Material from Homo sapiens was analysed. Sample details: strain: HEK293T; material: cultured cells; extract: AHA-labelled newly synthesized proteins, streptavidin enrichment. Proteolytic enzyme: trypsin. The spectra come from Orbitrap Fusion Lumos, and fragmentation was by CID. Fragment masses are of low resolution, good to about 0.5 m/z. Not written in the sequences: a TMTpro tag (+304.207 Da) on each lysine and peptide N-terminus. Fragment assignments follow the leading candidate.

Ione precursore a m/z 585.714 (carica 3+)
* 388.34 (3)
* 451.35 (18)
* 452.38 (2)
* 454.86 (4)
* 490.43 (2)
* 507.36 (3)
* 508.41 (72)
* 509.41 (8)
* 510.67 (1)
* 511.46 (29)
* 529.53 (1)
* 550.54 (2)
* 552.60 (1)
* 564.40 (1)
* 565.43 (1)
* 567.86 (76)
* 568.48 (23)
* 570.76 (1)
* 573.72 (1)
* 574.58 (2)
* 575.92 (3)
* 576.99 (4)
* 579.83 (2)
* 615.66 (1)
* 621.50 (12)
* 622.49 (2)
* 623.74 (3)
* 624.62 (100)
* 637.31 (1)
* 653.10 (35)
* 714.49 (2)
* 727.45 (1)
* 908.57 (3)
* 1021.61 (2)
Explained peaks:
451.35	y1
452.38	y1 M+1
454.86	b5++
490.43	y2-H2O
508.41	y2
509.41	y2 M+1
511.46	b6++
567.86	b7++
621.50	y3
622.49	y3 M+1
624.62	b8++
653.10	b9++
908.57	b5
1021.61	b6
Peptide: VLVYELLLGK - very high
Modifications: only the fixed ones | Explained intensity: 86% | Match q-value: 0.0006 | From protein: 28S rRNA (cytosine-C(5))-methyltransferase (NSUN5, Q96P11) | Precursor neutral mass: 1754.120 Da